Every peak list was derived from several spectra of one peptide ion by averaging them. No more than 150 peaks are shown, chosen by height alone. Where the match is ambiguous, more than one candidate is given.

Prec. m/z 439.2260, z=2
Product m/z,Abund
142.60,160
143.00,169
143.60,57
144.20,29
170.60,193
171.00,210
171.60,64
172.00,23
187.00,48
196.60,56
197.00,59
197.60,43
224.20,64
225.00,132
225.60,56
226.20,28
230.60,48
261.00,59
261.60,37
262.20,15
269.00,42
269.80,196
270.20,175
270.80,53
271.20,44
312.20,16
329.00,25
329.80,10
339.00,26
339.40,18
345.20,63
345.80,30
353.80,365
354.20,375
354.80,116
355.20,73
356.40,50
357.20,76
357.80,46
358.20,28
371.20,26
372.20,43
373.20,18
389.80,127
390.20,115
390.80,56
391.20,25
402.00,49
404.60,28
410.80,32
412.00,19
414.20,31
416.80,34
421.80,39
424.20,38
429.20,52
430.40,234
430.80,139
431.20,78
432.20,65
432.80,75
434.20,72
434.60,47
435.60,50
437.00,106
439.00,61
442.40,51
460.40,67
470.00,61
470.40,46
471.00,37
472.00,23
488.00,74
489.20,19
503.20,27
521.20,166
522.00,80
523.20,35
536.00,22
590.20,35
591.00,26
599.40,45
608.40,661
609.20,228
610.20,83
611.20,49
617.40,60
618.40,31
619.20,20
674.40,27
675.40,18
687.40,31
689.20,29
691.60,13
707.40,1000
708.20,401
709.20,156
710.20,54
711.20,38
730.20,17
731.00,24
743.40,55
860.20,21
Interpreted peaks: a2 = 143.00, b2 = 171.00, b3 = 270.20, y7 2+ = 354.20, b4 = 357.20, y4-H2O = 372.20, y4 = 390.20, prec-H2O 2+ = 430.40, y5-H2O = 503.20, y5 = 521.20, y6-H2O = 590.20, y6 = 608.40, b6 = 617.40, b6 isotope = 618.40, b7 = 674.40, y7 = 707.40
Matches: {"GIVSMEGGK": "near certain, 99%"}
Modified residues: none | Formula: C36H64N10O13S | Monoisotopic mass: 876.4375 Da | Share of listed intensity explained: 38% | Stretches of unproven order: G1-I2, G8-K9

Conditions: In terms of species, the sample is from Danio rerio. Precursors were fragmented using CID. MS2 resolution: low (0.5 m/z tolerance).